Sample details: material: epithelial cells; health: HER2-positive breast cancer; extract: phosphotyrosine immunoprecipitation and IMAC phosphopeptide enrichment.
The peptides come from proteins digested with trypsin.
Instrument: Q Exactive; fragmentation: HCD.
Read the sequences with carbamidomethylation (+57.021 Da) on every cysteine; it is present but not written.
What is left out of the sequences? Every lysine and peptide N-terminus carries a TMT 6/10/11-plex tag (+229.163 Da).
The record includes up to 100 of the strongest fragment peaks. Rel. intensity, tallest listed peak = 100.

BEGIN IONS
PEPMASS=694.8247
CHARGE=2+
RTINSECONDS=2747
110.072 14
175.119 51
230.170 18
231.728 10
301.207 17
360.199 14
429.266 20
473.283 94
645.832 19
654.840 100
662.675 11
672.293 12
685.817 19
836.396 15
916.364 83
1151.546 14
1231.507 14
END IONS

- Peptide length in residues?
  The peptide is 9 residues long.

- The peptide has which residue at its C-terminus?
  Arginine, R.

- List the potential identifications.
  - AQY(+79.97)EDIANR [high, 99%]

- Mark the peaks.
  y_1 175.119
tag ion 230.170
b_1 301.207
y_3 360.199
b_2 429.266
y_4 473.283
parent-H3PO4++ 645.832
b_3 672.293
parent-H2O++ 685.817
b_5 916.364

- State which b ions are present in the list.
  b1, b2, b3 and b5.